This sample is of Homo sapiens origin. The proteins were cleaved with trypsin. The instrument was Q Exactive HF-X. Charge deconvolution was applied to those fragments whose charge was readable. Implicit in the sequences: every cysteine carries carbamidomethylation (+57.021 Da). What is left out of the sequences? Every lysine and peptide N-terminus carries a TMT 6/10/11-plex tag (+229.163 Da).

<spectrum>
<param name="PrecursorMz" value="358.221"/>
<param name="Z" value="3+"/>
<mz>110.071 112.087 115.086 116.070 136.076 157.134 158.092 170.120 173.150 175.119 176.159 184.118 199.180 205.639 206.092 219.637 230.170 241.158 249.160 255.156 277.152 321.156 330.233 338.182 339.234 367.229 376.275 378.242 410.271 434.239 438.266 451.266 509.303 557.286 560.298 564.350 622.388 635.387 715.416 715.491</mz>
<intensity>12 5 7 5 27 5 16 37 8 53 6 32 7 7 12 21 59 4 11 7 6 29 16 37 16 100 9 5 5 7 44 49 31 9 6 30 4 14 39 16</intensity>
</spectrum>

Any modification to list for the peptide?
No modifications to list.

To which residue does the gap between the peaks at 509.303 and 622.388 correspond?
The observed gap, 113.085, agrees with the residue mass of leucine or isoleucine (L/I), 113.084.

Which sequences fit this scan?
HAALLYR 0.99

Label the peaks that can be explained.
m/z 110.071: immonium H
m/z 112.087: immonium R-NH3
m/z 136.076: immonium Y
m/z 158.092: y(1)-NH3
m/z 175.119: y(1)
m/z 184.118: b(1)^2+
m/z 219.637: b(2)^2+
m/z 230.170: whole tag
m/z 255.156: b(3)^2+
m/z 321.156: y(2)-NH3
m/z 338.182: y(2)
m/z 339.234: a(1)
m/z 367.229: b(1)
m/z 410.271: a(2)
m/z 434.239: y(3)-NH3
m/z 438.266: b(2)
m/z 451.266: y(3)
m/z 509.303: b(3)
m/z 564.350: y(4)
m/z 622.388: b(4)
m/z 635.387: y(5)